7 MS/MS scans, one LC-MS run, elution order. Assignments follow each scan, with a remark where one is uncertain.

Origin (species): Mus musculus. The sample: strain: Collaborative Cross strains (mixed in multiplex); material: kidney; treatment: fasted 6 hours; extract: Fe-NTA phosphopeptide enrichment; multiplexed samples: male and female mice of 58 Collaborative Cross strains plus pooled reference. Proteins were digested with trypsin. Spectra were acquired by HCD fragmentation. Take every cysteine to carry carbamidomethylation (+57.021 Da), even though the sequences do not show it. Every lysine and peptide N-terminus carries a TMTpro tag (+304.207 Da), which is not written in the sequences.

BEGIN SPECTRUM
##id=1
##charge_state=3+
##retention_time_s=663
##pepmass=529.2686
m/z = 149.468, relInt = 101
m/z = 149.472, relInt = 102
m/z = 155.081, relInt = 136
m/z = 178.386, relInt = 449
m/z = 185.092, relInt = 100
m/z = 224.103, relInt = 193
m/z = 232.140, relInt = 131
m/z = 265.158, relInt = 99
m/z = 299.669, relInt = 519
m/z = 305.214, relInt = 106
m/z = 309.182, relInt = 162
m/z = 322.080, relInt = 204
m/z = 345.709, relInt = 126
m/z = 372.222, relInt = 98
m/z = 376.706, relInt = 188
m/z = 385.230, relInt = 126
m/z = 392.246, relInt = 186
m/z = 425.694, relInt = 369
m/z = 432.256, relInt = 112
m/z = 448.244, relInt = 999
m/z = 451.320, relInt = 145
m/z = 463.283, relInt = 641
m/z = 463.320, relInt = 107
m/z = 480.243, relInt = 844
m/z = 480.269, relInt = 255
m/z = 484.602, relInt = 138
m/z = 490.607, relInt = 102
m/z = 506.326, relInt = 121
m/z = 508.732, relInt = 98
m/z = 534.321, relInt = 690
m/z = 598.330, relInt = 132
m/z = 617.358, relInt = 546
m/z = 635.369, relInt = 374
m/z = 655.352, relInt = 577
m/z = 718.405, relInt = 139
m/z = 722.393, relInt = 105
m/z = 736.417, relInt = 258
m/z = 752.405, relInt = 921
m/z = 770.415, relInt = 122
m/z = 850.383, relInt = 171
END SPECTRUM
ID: SAATTPGS(+79.97)PSLGR [high]
Annotated peaks:
- 232.140: y2
- 432.256: y4
- 265.158: y5++
- 850.383: y8
- 425.694: y8++
- 392.246: b1
- 463.283: b2
- 534.321: b3
- 635.369: b4
- 736.417: b5
- 598.330: y6-H3PO4
- 299.669: y6-H3PO4++
- 655.352: y7-H3PO4
- 752.405: y8-H3PO4
- 376.706: y8-H3PO4++
- 617.358: b4-H2O
- 718.405: b5-H2O
- 506.326: a3
- 155.081: int. PG
- 185.092: int. PS
- 322.080: int. PGS(+79.97)
- 305.214: intact tag

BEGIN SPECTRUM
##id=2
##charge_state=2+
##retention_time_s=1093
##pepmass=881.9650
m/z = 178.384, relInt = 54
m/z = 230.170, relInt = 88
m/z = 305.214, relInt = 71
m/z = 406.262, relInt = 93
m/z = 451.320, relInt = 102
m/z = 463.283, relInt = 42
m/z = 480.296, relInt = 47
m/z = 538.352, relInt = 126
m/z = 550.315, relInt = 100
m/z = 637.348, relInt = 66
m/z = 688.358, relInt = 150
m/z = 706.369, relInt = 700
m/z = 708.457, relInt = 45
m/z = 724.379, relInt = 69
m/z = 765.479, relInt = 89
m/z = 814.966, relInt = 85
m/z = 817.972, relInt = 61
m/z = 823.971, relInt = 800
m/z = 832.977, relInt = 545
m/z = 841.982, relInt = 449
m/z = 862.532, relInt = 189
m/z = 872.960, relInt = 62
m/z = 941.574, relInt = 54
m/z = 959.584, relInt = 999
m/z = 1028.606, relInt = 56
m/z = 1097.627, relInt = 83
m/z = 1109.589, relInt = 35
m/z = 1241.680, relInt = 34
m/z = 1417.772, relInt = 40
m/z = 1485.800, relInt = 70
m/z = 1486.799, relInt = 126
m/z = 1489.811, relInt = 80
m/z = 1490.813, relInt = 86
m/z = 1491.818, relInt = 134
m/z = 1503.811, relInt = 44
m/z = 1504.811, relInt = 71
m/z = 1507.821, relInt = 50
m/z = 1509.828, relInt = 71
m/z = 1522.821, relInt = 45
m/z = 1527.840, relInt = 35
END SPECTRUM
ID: TGSSS(+79.97)PPGGLSK [very high]
Annotated peaks:
- 451.320: y1
- 538.352: y2
- 708.457: y4
- 765.479: y5
- 862.532: y6
- 959.584: y7
- 480.296: y7++
- 406.262: b1
- 463.283: b2
- 550.315: b3
- 637.348: b4
- 941.574: y7-H2O
- 1028.606: y8-H3PO4
- 706.369: b5-H3PO4
- 832.977: p-H3PO4++
- 872.960: p-H2O++
- 305.214: intact tag

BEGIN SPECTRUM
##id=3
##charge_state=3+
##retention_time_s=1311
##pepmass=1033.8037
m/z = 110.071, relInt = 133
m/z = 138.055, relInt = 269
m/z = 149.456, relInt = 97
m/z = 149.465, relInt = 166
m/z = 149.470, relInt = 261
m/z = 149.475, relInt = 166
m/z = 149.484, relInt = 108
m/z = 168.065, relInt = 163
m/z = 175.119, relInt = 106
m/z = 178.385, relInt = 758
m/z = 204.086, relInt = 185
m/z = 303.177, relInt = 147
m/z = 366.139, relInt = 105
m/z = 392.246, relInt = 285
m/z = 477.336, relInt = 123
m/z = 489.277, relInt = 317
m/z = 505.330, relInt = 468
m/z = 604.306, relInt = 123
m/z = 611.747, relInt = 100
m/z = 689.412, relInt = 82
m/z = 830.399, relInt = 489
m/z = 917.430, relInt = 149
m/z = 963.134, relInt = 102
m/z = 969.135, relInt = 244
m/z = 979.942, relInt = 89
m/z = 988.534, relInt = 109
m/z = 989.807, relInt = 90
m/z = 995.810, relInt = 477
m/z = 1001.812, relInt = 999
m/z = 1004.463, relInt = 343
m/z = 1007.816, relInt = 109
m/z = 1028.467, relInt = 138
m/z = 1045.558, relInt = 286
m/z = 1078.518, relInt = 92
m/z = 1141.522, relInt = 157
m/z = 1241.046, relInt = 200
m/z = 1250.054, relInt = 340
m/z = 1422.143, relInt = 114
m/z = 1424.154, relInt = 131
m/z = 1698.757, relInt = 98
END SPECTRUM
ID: SIPSAGGGGGPYGSQDS(+79.97)VHSSPEDSVGAR [low] / SIPSAGGGGGPYGS(+79.97)QDSVHSSPEDSVGAR [very low] / SIPSAGGGGGPY(+79.97)GSQDSVHSSPEDSVGAR [very low]
The peaks do not settle the modification site.
Annotated peaks (best match):
- 175.119: y1
- 303.177: y3
- 489.277: y5
- 604.306: y6
- 830.399: y8
- 917.430: y9
- 1004.463: y10
- 1141.522: y11
- 392.246: b1
- 505.330: b2
- 689.412: b4
- 988.534: b9
- 1045.558: b10
- 477.336: a2
- 110.071: H immonium

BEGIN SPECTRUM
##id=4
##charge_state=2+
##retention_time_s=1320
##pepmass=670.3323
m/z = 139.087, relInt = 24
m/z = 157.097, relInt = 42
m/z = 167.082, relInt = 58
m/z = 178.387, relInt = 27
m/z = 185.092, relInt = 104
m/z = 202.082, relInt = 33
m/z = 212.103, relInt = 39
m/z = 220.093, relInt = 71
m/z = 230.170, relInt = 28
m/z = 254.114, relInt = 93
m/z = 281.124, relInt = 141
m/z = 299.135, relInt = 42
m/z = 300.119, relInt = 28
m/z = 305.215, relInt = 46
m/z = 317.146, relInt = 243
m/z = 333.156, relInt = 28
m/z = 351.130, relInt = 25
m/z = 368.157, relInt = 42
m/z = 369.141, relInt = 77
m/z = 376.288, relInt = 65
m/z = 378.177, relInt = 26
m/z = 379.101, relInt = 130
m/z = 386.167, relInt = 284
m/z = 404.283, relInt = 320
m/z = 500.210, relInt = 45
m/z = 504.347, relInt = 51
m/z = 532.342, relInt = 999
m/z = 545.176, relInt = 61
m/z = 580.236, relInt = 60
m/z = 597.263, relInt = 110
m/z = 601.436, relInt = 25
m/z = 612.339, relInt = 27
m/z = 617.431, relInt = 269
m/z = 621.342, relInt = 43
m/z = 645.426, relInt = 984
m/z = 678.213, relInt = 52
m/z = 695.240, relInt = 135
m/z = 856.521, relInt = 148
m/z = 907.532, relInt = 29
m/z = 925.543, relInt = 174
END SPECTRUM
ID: VQIPNS(+79.97)PSN [very high]
Annotated peaks:
- 220.093: y2
- 317.146: y3
- 695.240: y6
- 404.283: b1
- 532.342: b2
- 645.426: b3
- 856.521: b5
- 202.082: y2-H2O
- 299.135: y3-H2O
- 300.119: y3-NH3
- 386.167: y4-H3PO4
- 500.210: y5-H3PO4
- 597.263: y6-H3PO4
- 678.213: y6-NH3
- 925.543: b6-H3PO4
- 376.288: a1
- 504.347: a2
- 617.431: a3
- 621.342: p-H3PO4++
- 157.097: int. PS-CO
- 167.082: int. PS-H2O
- 185.092: int. PS
- 212.103: int. PN
- 379.101: int. PNS(+79.97)
- 305.215: intact tag

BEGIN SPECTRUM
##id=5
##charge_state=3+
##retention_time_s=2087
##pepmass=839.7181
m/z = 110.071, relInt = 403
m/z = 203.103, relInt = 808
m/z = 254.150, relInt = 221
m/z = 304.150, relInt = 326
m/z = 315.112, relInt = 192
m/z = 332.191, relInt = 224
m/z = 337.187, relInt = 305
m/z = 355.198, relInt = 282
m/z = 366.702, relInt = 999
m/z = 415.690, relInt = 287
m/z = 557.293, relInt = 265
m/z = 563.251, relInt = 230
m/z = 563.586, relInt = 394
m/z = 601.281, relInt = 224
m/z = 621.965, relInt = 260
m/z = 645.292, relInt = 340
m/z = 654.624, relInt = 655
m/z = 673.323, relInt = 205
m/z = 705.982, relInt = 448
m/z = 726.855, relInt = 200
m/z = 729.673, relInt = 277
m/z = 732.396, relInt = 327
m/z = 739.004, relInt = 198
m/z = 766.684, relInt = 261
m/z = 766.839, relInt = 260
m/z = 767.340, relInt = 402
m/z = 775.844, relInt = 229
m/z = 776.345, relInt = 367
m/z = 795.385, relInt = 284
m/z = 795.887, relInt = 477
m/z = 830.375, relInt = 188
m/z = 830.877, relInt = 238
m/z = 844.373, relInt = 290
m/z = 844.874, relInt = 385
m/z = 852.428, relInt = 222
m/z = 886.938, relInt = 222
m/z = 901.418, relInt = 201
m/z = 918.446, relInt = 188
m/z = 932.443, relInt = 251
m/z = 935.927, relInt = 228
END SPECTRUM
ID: SRDS(+79.97)PTGSSGSFHLCPGVTPS [moderate] / SRDSPTGSSGS(+79.97)FHLCPGVTPS [very low] / SRDSPTGSS(+79.97)GSFHLCPGVTPS [very low] / SRDSPTGS(+79.97)SGSFHLCPGVTPS [very low]
The peaks do not settle the modification site.
Annotated peaks (best match):
- 203.103: y2
- 304.150: y3
- 557.293: y6
- 332.191: b3++
- 830.375: b4
- 415.690: b4++
- 775.844: b12++
- 844.373: b13++
- 732.396: b4-H3PO4
- 366.702: b4-H3PO4++
- 726.855: b12-H3PO4++
- 766.839: b12-H2O++
- 795.385: b13-H3PO4++
- 254.150: int. PGV
- 315.112: int. CPG
- 355.198: int. PGVT
- 110.071: H immonium
- 767.340: b12-H2O++ isotope
- 776.345: b12++ isotope
- 795.887: b13-H3PO4++ isotope
- 844.874: b13++ isotope

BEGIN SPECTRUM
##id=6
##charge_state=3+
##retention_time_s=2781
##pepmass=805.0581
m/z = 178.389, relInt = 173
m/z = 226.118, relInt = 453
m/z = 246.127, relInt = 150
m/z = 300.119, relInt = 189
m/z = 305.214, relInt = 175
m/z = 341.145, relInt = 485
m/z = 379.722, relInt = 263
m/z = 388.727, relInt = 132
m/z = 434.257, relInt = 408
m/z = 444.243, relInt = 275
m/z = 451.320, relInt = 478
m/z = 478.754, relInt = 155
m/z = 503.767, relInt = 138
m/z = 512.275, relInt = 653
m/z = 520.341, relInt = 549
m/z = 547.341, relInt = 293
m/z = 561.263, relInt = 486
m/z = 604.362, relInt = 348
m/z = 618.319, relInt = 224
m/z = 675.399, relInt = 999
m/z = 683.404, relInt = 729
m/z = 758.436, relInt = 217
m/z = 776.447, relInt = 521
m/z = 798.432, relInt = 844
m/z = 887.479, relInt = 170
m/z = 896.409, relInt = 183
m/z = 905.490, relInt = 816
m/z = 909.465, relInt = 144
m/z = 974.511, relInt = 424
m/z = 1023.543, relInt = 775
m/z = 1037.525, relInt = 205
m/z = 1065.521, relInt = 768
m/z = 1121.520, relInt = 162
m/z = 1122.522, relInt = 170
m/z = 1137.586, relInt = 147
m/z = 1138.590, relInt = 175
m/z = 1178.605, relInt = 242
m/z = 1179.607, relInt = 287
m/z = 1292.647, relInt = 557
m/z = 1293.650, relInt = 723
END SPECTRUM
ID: ELGATECINPQDYS(+79.97)K [very high]
Annotated peaks:
- 451.320: y1
- 618.319: y2
- 896.409: y4
- 1121.520: y6
- 561.263: y6++
- 434.257: b1
- 547.341: b2
- 604.362: b3
- 675.399: b4
- 776.447: b5
- 905.490: b6
- 1065.521: b7
- 1178.605: b8
- 1292.647: b9
- 520.341: y2-H3PO4
- 683.404: y3-H3PO4
- 798.432: y4-H3PO4
- 1023.543: y6-H3PO4
- 512.275: y6-H3PO4++
- 1137.586: y7-H3PO4
- 758.436: b5-H2O
- 887.479: b6-H2O
- 1037.525: a7
- 226.118: int. PQ
- 341.145: int. PQD
- 305.214: intact tag
- 1122.522: y6 isotope
- 1138.590: y7-H3PO4 isotope
- 1179.607: b8 isotope
- 1293.650: b9 isotope

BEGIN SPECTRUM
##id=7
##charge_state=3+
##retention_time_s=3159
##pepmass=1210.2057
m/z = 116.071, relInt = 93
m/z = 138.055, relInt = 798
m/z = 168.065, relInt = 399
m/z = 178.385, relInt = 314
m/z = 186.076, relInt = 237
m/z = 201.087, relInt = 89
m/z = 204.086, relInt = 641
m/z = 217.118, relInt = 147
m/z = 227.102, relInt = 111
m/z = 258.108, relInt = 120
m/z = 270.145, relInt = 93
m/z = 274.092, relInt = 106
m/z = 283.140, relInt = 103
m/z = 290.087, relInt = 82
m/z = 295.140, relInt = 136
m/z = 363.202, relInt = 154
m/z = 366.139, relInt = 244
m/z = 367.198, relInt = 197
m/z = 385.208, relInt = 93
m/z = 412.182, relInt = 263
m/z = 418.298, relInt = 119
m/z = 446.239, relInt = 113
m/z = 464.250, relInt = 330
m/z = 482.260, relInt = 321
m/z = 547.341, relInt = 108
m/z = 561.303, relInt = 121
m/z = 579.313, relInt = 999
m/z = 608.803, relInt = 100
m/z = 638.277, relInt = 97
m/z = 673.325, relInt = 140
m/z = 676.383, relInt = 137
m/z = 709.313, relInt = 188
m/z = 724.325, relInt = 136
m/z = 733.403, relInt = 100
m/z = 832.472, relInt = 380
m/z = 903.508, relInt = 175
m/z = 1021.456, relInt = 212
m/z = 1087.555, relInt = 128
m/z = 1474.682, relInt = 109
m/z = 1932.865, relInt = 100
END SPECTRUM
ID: LEEGVAS(+79.97)DEEEAEGAEPGSAPGQEPEAPPPATP [high]
Annotated peaks:
- 116.071: y1
- 217.118: y2
- 385.208: y4
- 482.260: y5
- 579.313: y6
- 418.298: b1
- 547.341: b2
- 676.383: b3
- 733.403: b4
- 832.472: b5
- 903.508: b6
- 270.145: y3-H2O
- 367.198: y4-H2O
- 464.250: y5-H2O
- 561.303: y6-H2O
- 1087.555: b8-H3PO4
- 1474.682: b11-H3PO4
- 201.087: int. EA
- 227.102: int. EP
- 258.108: int. QE
- 283.140: int. PGQ
- 363.202: int. APPP
- 412.182: int. PGQE
- 638.277: int. PGQEPE